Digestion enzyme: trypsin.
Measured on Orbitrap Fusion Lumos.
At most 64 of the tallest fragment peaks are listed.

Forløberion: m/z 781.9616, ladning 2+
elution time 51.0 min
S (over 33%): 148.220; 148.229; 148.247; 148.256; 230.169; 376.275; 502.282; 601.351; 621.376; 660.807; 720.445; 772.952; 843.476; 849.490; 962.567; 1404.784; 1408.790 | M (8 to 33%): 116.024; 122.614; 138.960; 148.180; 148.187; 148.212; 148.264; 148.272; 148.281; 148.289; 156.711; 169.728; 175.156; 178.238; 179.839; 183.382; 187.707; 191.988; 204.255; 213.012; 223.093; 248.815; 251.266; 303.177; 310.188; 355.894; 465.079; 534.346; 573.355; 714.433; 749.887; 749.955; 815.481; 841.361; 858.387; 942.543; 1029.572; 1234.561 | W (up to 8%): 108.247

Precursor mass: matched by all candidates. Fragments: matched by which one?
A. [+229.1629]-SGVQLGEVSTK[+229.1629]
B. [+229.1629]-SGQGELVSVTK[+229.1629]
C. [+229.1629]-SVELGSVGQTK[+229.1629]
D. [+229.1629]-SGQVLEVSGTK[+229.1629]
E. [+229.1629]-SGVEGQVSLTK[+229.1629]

Final answer: D, [+229.1629]-SGQVLEVSGTK[+229.1629]. Matching b and y ions: 5 for A, 2 for B, 1 for C, 12 for D and 1 for E.

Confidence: 99%
Explained peaks: 230.169 = tag ion | 376.275 = y1 | 502.282 = b3 | 534.346 = y3 | 573.355 = a4 | 601.351 = b4 | 621.376 = y4 | 714.433 = b5 | 720.445 = y5 | 772.952 = p-H2O^2 | 815.481 = a6 | 843.476 = b6 | 849.490 = y6 | 942.543 = b7 | 962.567 = y7 | 1029.572 = b8